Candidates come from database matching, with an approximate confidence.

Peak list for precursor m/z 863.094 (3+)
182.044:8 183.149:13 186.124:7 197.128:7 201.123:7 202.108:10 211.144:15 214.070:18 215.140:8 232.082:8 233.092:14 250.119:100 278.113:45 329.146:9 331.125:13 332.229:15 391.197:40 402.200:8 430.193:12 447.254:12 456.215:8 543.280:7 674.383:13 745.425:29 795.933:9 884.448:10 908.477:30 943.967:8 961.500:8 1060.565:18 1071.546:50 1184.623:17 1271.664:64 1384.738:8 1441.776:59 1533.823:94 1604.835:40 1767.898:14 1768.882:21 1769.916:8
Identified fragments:
- y2, 332.229
- y3, 447.254
- y5, 674.383
- y6, 745.425
- y7, 908.477
- y8, 1071.546
- y9, 1184.623
- y10, 1271.664
- y11, 1384.738
- y12, 1441.776
- y13, 1604.835
- y14, 1767.898
- y14++, 884.448
- b2, 278.113
- b3, 391.197
- a2, 250.119
- LT-H2O internal, 197.128
- IS internal, 201.123
- LT internal, 215.140
- DNV internal, 329.146
- TDN internal, 331.125
- TDNV internal, 430.193
ID: NYLTDNVYYGISLYYANLDK(cam)K
Certainty: tentative
Other candidates: NYLTDNVYYGISLYYANLDKK(cam) (speculative)
The doubt is over which residue is modified.

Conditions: Source organism: Flavobacterium johnsoniae. Sample conditions: strain: CJ1827 (streptomycin-resistant derivative of ATCC 17061); material: cell lysate; medium: Casitone Yeast Extract (CYE); extract: anti-GFP co-immunoprecipitation after DSSO cross-linking. Proteins were proteolysed with trypsin. The data come from Q Exactive Plus. Charge deconvolution was applied to those fragments whose charge was readable.